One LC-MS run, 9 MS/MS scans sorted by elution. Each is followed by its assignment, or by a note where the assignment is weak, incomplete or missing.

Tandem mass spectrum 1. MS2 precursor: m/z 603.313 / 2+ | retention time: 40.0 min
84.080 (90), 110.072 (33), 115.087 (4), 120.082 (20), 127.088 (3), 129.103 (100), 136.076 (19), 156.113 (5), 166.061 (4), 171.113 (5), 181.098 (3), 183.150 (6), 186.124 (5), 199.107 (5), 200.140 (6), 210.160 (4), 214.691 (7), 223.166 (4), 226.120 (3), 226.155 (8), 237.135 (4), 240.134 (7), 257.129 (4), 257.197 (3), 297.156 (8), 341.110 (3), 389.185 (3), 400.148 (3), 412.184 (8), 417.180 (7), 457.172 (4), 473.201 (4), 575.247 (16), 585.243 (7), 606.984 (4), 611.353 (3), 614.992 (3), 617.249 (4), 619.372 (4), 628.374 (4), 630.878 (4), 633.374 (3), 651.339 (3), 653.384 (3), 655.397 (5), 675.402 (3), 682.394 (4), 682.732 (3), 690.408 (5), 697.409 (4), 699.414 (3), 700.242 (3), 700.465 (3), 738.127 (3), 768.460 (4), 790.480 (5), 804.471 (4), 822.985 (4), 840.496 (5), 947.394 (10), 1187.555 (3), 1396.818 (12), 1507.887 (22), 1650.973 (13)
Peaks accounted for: none made
Possible peptides: no reliable match

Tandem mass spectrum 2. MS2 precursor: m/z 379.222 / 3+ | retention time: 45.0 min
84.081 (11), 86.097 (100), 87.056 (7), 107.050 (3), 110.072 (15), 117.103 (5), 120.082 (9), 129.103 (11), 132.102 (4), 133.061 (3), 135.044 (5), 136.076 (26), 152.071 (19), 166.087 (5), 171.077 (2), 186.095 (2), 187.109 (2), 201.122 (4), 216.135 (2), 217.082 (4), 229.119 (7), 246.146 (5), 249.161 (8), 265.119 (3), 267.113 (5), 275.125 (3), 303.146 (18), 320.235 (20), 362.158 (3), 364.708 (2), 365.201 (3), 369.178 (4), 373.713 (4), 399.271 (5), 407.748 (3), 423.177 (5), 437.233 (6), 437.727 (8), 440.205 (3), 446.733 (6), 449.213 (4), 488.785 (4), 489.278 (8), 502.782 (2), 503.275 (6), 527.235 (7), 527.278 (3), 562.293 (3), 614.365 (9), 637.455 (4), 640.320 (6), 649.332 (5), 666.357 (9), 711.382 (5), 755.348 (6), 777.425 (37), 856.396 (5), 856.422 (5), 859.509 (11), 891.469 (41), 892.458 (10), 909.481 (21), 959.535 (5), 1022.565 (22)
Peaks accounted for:
  132.102 y1 +I
  246.146 y2 +N
  859.509 y7
  1022.565 y8 +Y
  502.782 b8²⁺
  229.119 y2-NH3
  503.275 y8-NH3²⁺
  249.161 a2
  449.213 int. YER
  84.081 immonium K-NH3
  86.097 immonium L/I
  87.056 immonium N
  136.076 immonium Y
Possible peptides:
- IYERISKNI, high, 85%

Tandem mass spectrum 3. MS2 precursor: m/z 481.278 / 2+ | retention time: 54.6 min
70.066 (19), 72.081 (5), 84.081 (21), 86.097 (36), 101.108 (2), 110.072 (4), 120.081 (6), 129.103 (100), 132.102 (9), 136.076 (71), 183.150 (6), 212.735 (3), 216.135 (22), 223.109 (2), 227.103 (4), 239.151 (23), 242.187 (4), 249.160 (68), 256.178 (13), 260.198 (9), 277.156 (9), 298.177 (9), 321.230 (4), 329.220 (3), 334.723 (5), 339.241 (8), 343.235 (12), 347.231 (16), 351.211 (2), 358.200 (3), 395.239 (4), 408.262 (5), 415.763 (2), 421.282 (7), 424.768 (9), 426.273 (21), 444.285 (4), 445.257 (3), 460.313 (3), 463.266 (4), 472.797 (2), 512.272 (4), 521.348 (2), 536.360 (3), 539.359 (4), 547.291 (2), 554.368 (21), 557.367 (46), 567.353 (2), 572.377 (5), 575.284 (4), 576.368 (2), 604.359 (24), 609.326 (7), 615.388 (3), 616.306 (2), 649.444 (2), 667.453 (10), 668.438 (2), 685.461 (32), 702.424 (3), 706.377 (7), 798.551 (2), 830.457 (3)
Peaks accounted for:
  132.102 y1 +L
  358.200 y3 +PE
  512.272 y5 +PG
  609.326 y6 +P
  706.377 y7 +P
  256.178 b2 +VR
  604.359 b6
  351.211 b7²⁺ +P
  830.457 b8 +E
  239.151 b2-NH3
  575.284 int. PPPGPE
  70.066 immonium P
  72.081 immonium V
  86.097 immonium L/I
Possible peptides:
- VRPPPGPEL, high, 95%

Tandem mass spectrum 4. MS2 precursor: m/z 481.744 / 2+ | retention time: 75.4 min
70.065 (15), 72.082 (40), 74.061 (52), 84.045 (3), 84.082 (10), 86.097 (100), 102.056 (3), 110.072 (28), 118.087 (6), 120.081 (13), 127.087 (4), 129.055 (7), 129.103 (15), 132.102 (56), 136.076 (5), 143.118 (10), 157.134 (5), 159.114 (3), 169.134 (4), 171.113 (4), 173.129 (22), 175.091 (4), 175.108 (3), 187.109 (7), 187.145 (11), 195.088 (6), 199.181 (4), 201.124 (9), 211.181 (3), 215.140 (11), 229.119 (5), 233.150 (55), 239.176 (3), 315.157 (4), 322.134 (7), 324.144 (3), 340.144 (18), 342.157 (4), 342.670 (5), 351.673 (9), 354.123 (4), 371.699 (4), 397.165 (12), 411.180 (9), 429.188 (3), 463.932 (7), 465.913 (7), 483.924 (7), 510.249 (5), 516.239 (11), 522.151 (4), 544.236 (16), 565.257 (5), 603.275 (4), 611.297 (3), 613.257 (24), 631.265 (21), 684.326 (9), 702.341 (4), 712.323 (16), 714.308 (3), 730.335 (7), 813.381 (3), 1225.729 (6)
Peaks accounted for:
  132.102 y1 +L
  233.150 y2 +T
  340.144 b3 +AMH
  397.165 b4 +G
  544.236 b5 +F
  631.265 b6 +S
  730.335 b7 +V
  215.140 y2-H2O
  371.699 y7-H2O²⁺
  322.134 b3-H2O
  613.257 b6-H2O
  712.323 b7-H2O
  813.381 b8-H2O
  175.091 a2
  516.239 a5
  603.275 a6
  702.341 a7
  159.114 int. SV-CO
  173.129 int. VT-CO
  187.109 int. SV
  195.088 int. HG
  201.124 int. VT
  342.157 int. HGF
  429.188 int. HGFS
  72.082 immonium V
  74.061 immonium T
  86.097 immonium L/I
  110.072 immonium H
  120.081 immonium F
Possible peptides:
- AMHGFSVTL, high, 95%

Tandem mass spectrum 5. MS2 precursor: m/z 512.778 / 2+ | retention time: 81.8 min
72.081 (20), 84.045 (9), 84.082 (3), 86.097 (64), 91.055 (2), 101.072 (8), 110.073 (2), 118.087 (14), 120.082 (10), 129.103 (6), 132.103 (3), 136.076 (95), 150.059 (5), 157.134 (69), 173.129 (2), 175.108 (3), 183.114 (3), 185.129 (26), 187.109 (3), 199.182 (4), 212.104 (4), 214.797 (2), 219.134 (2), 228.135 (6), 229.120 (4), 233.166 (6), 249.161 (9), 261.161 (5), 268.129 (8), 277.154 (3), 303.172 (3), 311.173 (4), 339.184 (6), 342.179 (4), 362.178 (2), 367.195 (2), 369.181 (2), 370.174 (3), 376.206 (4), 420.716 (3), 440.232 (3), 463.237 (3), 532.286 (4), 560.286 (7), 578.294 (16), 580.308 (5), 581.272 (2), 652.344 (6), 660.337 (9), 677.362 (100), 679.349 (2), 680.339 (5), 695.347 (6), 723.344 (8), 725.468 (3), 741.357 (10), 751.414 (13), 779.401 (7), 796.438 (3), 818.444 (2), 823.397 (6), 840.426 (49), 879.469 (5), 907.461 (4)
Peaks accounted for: none made
Possible peptides: no reliable match

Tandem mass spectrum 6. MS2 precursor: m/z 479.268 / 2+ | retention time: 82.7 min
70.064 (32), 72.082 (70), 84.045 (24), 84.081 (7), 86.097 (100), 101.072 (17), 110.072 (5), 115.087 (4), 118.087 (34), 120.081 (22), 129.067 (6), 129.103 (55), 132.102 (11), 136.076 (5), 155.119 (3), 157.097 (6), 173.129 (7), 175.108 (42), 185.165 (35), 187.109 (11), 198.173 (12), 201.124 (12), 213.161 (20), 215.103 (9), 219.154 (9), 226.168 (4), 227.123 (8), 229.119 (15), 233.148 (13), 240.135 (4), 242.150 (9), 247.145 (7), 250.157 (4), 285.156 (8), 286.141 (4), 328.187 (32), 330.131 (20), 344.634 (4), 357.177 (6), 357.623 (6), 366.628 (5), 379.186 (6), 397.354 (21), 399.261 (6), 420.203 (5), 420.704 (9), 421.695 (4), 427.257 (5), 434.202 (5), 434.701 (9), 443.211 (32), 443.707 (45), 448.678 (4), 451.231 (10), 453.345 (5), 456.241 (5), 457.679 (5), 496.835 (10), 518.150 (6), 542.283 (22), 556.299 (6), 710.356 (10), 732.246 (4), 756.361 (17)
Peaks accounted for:
  118.087 y1 +V
  175.108 y2 +G
  213.161 b2 +VL
  328.187 b3 +D
  427.257 b4 +V
  542.283 b5 +D
  157.097 y2-H2O
  285.156 y3-H2O
  286.141 y3-NH3
  185.165 a2
  399.261 a4
  330.131 int. DVD
  357.177 int. DLQ
  72.082 immonium V
  84.045 immonium Q-NH3
  86.097 immonium L/I
  101.072 immonium Q
Possible peptides:
- VLDVDLQGV, high, 95%

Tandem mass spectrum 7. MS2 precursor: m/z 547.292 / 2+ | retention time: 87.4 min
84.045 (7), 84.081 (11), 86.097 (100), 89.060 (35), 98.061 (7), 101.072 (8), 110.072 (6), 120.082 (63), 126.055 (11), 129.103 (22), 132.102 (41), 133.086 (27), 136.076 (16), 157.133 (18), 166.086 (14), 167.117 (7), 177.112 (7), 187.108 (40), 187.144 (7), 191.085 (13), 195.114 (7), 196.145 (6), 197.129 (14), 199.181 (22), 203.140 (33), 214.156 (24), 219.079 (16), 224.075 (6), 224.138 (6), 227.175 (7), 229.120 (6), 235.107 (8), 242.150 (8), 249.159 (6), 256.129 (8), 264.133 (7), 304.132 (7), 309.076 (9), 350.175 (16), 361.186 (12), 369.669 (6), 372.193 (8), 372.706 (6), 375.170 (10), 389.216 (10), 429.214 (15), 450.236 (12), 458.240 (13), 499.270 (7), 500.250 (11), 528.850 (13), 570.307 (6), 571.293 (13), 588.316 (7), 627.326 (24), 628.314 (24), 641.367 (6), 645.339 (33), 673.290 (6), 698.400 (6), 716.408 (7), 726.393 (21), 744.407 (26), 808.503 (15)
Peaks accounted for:
  132.102 y1 +I
  203.140 y2 +A
  350.175 y3 +M[Oxidation]
  242.150 b2 +QL
  389.216 b3 +F
  588.316 b6 +GAA
  645.339 b7 +G
  744.407 b8 +V
  641.367 y8-CH4SO
  224.138 b2-H2O
  372.193 b3-NH3
  429.214 b4-NH3
  499.270 b5-H2O
  500.250 b5-NH3
  570.307 b6-H2O
  571.293 b6-NH3
  627.326 b7-H2O
  628.314 b7-NH3
  726.393 b8-H2O
  101.072 a1
  214.156 a2
  716.408 a8
  191.085 int. M[Oxidation]A-CO
  219.079 int. M[Oxidation]A
  304.132 int. GVM[Oxidation]
  375.170 int. AGVM[Oxidation]
  84.045 immonium Q-NH3
  86.097 immonium L/I
  120.082 immonium F
Possible peptides:
- QLFGAAGVM[Oxidation]AI, very high, 99%

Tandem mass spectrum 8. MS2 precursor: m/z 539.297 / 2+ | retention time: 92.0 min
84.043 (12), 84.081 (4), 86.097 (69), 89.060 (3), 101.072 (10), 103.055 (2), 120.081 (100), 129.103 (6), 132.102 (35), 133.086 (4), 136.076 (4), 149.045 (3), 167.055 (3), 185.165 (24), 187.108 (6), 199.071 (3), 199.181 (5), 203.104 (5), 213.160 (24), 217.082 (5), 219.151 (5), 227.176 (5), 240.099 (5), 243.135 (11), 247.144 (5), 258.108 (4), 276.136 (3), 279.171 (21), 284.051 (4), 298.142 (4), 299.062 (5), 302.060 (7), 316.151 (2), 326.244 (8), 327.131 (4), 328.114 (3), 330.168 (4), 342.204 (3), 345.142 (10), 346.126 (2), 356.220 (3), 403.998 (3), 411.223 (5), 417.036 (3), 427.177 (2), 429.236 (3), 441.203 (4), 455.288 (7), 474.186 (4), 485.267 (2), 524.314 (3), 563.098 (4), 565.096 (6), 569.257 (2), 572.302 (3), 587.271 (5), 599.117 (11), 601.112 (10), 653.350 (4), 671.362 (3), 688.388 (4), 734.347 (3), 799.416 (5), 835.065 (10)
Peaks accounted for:
  132.102 y1 +L
  279.171 y2 +F
  213.160 b2 +VL
  326.244 b3 +L
  455.288 b4 +E
  671.362 b6 +SE
  799.416 b7 +Q
  524.314 b5-H2O
  653.350 b6-H2O
  185.165 a2
  199.071 int. ES-H2O
  199.181 int. LL-CO
  217.082 int. ES
  227.176 int. LL
  240.099 int. EQ-H2O
  243.135 int. LE
  258.108 int. EQ
  276.136 int. QF
  327.131 int. SEQ-H2O
  328.114 int. ESE-H2O
  330.168 int. LES
  345.142 int. SEQ
  346.126 int. ESE
  356.220 int. LLE
  474.186 int. ESEQ
  84.043 immonium E-H2O
  86.097 immonium L/I
  101.072 immonium Q
  120.081 immonium F
Possible peptides:
- VLLESEQFL, high, 90%

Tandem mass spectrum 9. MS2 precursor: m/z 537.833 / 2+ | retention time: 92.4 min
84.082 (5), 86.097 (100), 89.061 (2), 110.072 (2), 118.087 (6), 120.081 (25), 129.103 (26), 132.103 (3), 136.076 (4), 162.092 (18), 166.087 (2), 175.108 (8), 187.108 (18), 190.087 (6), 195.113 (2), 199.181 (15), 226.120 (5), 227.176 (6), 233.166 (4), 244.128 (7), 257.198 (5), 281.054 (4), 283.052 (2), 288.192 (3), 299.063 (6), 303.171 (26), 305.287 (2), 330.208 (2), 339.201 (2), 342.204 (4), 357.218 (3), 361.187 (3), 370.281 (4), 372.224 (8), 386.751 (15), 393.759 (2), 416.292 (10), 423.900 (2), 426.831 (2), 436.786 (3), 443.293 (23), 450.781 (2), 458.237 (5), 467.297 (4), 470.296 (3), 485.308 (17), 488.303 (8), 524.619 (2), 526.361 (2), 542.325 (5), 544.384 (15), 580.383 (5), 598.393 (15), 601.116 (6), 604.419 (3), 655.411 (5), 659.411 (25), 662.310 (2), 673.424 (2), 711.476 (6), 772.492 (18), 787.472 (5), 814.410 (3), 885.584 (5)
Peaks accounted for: none made
Possible peptides: none found

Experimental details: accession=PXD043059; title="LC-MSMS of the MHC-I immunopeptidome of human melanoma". Material from Homo sapiens was analysed. Conditions of this sample: extract: MHC class I immunoprecipitated peptides. Undigested sample; no protease applied. Measurements were performed with orbitrap as the instrument.